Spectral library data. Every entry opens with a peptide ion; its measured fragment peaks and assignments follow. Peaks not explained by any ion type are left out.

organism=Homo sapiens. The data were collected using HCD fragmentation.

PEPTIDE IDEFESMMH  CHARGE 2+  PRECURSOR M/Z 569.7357
110.072 = 32 "immonium H"
120.082 = 14 "immonium F"
156.078 = 100 "y1"
199.072 = 4 "internal ES-H2O"
201.125 = 53 "a2"
217.083 = 10 "internal ES"
219.081 = 4 "internal SM"
229.120 = 80 "b2"
245.079 = 30 "internal DE"
249.125 = 10 "internal EF-CO"
259.110 = 8 "internal EF-H2O"
269.109 = 11 "y2-H2O"
277.120 = 17 "internal EF"
287.119 = 56 "y2"
330.113 = 7 "internal ESM-H2O"
330.170 = 5 "a3"
346.142 = 7 "internal FES-H2O"
348.125 = 6 "internal ESM"
358.163 = 24 "b3"
364.152 = 9 "internal FES"
392.149 = 10 "internal DEF"
418.160 = 16 "y3"
487.184 = 3 "y4-H2O"
495.192 = 3 "internal FESM"
505.192 = 40 "y4"
521.191 = 4 "internal DEFE"
616.224 = 18 "y5-H2O"
634.237 = 30 "y5"
781.304 = 34 "y6"
892.337 = 14 "y7-H2O"
910.347 = 26 "y7"
1007.375 = 5 "y8-H2O"
1025.377 = 43 "y8"
Match confidence: confident

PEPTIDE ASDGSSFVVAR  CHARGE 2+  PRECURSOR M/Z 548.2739
120.081 = 22 "immonium F"
131.082 = 75 "a2"
141.066 = 30 "b2-H2O"
159.076 = 51 "b2"
175.119 = 61 "y1"
242.077 = 22 "internal SDG-H2O"
246.156 = 39 "y2"
256.092 = 22 "b3-H2O"
260.087 = 20 "internal SDG"
345.225 = 54 "y3"
444.293 = 61 "y4"
591.361 = 55 "y5"
678.392 = 100 "y6"
765.427 = 45 "y7"
822.446 = 99 "y8"
937.473 = 71 "y9"
1024.502 = 17 "y10"
Match confidence: confident